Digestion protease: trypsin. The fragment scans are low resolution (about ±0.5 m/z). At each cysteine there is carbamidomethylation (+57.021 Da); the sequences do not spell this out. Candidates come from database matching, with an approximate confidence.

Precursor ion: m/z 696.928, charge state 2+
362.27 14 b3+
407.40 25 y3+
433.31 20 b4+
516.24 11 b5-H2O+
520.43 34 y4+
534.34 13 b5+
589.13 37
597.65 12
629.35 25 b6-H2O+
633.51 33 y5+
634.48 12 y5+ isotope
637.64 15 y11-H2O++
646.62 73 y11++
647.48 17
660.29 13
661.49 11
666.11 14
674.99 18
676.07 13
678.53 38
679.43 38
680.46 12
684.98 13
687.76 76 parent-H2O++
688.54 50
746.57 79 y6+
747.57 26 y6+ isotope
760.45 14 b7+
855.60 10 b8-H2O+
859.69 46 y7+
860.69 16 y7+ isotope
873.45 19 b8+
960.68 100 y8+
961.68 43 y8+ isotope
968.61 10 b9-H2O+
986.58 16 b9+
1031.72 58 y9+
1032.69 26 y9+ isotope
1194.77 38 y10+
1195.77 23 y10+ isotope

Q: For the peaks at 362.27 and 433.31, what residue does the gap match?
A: Gap: 71.04 | Match: alanine (A) | Residue mass: 71.04

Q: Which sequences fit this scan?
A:
1. TPYATIILLFLK (high)

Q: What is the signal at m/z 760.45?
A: The peak at m/z 760.45 is assigned to b7+, which represents the first 7 residues (TPYATII), charge 1+.

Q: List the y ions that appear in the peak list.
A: y3, y4, y5, y6, y7, y8, y9, y10 and y11.